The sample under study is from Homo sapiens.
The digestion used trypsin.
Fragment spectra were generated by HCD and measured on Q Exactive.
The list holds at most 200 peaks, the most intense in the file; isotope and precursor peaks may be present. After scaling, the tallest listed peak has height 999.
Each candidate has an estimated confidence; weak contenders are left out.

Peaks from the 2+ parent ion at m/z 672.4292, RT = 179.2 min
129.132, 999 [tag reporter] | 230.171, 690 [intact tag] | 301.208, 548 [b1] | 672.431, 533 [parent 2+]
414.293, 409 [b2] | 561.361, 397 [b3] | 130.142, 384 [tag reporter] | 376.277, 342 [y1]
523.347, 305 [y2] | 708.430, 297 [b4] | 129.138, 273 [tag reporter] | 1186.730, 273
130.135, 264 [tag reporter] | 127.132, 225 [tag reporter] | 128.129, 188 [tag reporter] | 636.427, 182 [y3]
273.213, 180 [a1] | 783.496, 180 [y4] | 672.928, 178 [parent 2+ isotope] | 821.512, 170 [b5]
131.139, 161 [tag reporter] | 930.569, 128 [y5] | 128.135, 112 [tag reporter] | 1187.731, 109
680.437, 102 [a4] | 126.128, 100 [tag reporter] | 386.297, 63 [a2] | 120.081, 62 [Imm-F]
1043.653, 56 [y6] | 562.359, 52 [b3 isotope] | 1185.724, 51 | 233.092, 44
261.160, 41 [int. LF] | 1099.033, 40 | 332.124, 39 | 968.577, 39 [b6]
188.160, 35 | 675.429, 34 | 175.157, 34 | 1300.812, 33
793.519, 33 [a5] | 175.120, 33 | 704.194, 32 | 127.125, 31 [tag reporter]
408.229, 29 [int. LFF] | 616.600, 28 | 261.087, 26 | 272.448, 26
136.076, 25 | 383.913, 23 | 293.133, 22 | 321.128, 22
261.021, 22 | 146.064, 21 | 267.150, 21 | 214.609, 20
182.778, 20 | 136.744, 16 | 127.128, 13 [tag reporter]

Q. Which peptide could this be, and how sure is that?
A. [TMT6plex]-ALFFLFK[TMT6plex]
Confidence: highly likely, 90%
Lower-ranked matches: [TMT6plex]-AIFFLFK[TMT6plex] [less likely, 10%]
These differ only by I and L, which have the same mass.

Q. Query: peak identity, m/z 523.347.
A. Ion: y2. m/z: 523.347. Corresponds to the last 2 residues (FK), charge 1+.

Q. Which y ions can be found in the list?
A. y1, y2, y3, y4, y5 and y6.

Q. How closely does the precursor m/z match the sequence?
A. The calculated m/z comes out at 672.4282, for an error of +1.5 ppm.